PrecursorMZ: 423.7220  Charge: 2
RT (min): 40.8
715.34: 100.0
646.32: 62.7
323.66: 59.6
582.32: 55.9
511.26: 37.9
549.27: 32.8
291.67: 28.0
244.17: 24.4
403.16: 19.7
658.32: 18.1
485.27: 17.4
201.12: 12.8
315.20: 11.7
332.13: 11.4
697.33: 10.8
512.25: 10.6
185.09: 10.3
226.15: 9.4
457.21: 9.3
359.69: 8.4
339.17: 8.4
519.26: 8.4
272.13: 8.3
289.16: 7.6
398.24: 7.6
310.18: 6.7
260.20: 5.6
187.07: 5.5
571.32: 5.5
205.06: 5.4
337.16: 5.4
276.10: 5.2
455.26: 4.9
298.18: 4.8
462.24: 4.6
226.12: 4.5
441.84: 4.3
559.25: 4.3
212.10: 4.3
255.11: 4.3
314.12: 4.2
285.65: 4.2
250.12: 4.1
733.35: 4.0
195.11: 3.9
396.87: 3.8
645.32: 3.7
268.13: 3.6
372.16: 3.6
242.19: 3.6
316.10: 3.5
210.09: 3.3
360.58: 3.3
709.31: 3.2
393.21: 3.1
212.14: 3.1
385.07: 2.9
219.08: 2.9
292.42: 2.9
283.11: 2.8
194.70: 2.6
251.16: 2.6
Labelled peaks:
244.17 → y2
315.20 → y3
462.24 → y4
549.27 → y5
646.32 → y6
323.66 → y6^2
201.12 → b2
298.18 → b3
226.15 → y2-H2O
398.24 → y4-CH4SO
485.27 → y5-CH4SO
582.32 → y6-CH4SO
291.67 → y6-CH4SO^2
314.12 → PSM(ox)-H2O internal
332.13 → PSM(ox) internal
403.16 → PSM(ox)A internal
Best candidate: SLPSM(ox)APK (99%)
Modifications: oxidation on M5; Elemental formula: C36H63N9O12S; Monoisotopic mass: 845.4317 Da; Intensity explained: 49%; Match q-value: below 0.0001; Organism: Chlorobaculum tepidum; Neutral mass: 845.429 Da

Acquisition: Organism(s): Chlorobaculum tepidum TLS. Experimental condition: material: whole cell lysate; time: 20 hours post incubation. The proteins had been digested by trypsin. Frag. method: HCD.